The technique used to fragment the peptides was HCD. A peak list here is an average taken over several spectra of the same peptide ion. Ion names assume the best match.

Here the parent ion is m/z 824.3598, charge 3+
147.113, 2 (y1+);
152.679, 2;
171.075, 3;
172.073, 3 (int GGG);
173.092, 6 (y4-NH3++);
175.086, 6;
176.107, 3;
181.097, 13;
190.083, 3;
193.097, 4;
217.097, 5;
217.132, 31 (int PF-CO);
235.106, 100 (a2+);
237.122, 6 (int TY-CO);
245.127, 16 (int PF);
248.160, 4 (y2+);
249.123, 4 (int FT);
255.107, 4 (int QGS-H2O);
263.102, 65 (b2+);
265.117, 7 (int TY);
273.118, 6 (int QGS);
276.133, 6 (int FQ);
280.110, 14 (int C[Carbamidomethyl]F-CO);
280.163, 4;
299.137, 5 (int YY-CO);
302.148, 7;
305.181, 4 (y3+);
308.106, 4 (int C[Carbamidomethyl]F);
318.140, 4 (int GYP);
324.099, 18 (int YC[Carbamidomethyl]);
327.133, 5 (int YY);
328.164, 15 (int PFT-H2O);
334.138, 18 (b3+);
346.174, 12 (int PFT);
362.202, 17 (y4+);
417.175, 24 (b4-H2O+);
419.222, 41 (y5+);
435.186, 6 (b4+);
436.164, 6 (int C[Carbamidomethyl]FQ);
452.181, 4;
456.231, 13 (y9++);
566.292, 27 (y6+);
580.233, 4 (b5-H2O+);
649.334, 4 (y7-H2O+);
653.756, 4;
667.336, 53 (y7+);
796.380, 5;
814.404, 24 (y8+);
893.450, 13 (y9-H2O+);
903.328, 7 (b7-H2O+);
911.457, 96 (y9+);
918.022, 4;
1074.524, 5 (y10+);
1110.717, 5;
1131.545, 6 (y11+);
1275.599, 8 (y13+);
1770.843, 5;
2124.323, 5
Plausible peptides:
1. DFATYYC[Carbamidomethyl]FQGSGYPFTFGGGTK: 99%
Elemental formula: C116H151N25O34S; Calculated monoisotopic mass: 2470.0576 Da; Explained intensity: 90%; Bond coverage: 15 of 21